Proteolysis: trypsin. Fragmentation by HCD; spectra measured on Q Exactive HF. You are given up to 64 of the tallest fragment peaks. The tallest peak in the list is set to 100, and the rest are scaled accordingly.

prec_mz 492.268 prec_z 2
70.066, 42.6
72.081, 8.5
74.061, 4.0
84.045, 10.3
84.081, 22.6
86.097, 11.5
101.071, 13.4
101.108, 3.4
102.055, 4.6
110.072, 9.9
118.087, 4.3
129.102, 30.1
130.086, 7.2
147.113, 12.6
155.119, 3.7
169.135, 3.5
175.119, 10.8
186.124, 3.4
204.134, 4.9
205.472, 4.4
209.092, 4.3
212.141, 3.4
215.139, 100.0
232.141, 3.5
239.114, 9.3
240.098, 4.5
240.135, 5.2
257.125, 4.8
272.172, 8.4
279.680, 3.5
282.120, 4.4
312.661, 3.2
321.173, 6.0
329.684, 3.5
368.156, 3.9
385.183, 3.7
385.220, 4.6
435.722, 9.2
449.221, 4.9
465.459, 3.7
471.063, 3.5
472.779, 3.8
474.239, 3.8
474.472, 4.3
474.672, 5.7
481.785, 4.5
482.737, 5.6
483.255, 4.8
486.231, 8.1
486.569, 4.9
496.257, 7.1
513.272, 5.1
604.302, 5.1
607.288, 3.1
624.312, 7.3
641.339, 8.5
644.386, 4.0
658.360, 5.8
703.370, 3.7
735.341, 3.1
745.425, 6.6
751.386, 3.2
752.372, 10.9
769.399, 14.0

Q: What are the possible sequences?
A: KQQQQQPV, 99%

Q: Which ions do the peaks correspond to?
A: 118.087 y1; 215.139 y2; 385.220 b3; 641.339 b5; 321.173 b5++; 769.399 b6; 240.135 b2-NH3; 496.257 b4-NH3; 624.312 b5-NH3; 312.661 b5-NH3++; 751.386 b6-H2O; 752.372 b6-NH3; 101.108 a1; 257.125 int QQ; 385.183 int QQQ; 70.066 imm. P; 72.081 imm. V; 84.045 imm. Q-NH3; 84.081 imm. K-NH3; 101.071 imm. Q

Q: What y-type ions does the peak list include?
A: y1 and y2.

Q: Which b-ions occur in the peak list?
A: b3, b5 and b6.

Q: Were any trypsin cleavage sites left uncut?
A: missed=1; after K1.